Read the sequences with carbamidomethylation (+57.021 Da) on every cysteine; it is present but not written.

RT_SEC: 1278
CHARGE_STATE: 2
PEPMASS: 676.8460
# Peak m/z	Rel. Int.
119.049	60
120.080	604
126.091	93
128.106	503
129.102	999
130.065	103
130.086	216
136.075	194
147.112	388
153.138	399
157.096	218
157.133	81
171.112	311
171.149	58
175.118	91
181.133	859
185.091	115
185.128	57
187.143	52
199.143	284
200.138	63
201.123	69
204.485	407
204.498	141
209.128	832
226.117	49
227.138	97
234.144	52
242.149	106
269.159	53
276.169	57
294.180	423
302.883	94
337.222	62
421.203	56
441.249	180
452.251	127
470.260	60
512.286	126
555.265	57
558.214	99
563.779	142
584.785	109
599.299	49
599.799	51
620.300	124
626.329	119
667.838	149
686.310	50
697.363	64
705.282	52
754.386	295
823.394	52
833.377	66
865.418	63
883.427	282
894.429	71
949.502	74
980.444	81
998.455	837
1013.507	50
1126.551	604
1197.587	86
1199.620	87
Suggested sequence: (ac)-IAKDEGANAFFK (99%)
Formula: C62H93N15O19; Calculated mass: 1351.6772 Da; Precursor mass error: +0.2 ppm; Matched intensity: 64%; Cleavages seen: 11 of 11; From protein: ADP/ATP translocase 1 (Slc25a4, P48962); Position in protein: 261-272; Species: Mus musculus; Order not fixed by the main ion series: none
Assigned peaks: y1 = 147.11, y2 = 294.18, y3 = 441.25, y4 = 512.29, y5 = 626.33, y6 = 697.36, y7 = 754.39, y8 = 883.43, y9 = 998.46, y10 = 1126.55, y10 2+ = 563.78, y11 = 1197.59, b2 = 227.14, b4 = 470.26, b5 = 599.30, b8 2+ = 421.20, y1-H2O = 129.10, y1-NH3 = 130.09, y2-H2O = 276.17, y8-H2O = 865.42, y9-H2O = 980.44, y10-NH3 2+ = 555.27, b2-H2O = 209.13, b3-H2O = 337.22, b4-H2O = 452.25, b8-H2O = 823.39, b9-H2O = 894.43, a1 = 128.11, a2 = 199.14, prec-H2O 2+ = 667.84, int. AK = 200.14, immonium F = 120.08

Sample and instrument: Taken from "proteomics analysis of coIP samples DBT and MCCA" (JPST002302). Taxonomy: Mus musculus. Digestion of the proteins employed trypsin. Recorded with HCD fragmentation (instrument: Q Exactive).